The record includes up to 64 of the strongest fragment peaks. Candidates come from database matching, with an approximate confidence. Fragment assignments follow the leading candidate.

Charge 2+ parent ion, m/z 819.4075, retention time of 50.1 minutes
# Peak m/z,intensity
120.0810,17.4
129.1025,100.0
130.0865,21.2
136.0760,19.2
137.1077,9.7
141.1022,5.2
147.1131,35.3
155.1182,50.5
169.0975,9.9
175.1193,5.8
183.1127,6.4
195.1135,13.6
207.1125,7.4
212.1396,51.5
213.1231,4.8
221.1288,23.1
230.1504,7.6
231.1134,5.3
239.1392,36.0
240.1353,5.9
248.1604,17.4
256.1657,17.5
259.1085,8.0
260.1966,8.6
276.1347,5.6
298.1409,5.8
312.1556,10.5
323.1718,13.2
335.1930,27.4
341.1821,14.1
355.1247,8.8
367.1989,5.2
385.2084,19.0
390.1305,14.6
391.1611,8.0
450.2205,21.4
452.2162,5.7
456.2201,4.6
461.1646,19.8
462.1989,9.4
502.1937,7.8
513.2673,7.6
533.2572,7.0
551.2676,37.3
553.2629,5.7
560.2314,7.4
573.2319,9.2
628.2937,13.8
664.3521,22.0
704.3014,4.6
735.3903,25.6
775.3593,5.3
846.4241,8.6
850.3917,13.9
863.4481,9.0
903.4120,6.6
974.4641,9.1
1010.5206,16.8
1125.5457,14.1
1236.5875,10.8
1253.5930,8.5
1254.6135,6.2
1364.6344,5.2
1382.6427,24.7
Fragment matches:
129.1025,y1-H2O
551.2676,y5
239.1392,b2-NH3
147.1131,y1
335.1930,y3
735.3903,y7
1382.6427,y12
664.3521,y6
450.2205,y4
130.0865,y1-NH3
385.2084,b3
256.1657,b2
248.1604,y2
120.0810,imm. F
1010.5206,y9
1125.5457,y10
628.2937,b5
462.1989,int DFQA
974.4641,b8
863.4481,y8
846.4241,y8-NH3
1253.5930,y11
391.1611,int QDF
230.1504,y2-H2O
513.2673,b4
533.2572,y5-H2O
452.2162,b7^2
276.1347,int FQ
775.3593,b6
1364.6344,y12-H2O
367.1989,b3-H2O
Possible peptides:
  [Delta:H(2)C(2)]-TKEQDFQALTDSTK - 80%

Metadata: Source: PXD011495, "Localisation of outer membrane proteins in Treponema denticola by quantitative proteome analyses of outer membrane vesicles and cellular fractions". The sample was obtained from Treponema denticola ATCC 35405. Experimental condition: strain: ATCC 35405. Proteolytic enzyme: trypsin. Run on Q Exactive, fragmented with HCD.